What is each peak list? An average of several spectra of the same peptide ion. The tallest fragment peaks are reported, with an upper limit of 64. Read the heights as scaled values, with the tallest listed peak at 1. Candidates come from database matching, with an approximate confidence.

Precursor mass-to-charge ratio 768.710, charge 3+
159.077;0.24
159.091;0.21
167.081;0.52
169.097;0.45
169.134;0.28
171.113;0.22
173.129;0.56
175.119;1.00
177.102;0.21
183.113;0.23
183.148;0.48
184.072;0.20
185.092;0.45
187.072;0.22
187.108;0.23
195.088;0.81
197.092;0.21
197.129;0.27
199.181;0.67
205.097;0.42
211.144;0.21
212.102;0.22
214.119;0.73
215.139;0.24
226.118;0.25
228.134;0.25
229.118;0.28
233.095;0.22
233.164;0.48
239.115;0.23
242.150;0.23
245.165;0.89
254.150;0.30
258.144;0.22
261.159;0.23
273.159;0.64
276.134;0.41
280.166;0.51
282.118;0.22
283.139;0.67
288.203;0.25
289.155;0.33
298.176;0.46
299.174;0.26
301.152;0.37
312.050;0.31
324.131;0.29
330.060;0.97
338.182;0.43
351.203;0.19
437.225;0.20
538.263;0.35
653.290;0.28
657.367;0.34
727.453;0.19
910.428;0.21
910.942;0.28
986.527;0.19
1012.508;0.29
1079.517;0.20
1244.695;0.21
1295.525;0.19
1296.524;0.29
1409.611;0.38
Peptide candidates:
1) VNSIAPSLILFN(+0.98)EHDDAEYR, 90%
Molecular formula: C102H154N26O35; Monoisotopic mass: 2303.1070 Da; Share of listed intensity explained: 30%; Protein match: Dihydromonapterin reductase (folM, P0AFS3); Protein positions: 176-195; Taxon: Escherichia coli; Order not shown by the fragments: V1-N2, I4-A5, P6-I9, F11-D15, A17-E18
Matched peaks: y1 at 175.12, b2 at 214.12, b3-H2O at 283.14, a3 at 273.16, internal PSL-H2O at 280.17, internal PSL at 298.18, y2 at 338.18, y11 at 1409.61, b3 at 301.15, y4 at 538.26, y10 at 1296.52, y5 at 653.29, b17-NH3^2 at 910.94, y15^2 at 910.43, b2-NH3 at 197.09

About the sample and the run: Organism: Escherichia coli. These are HCD spectra.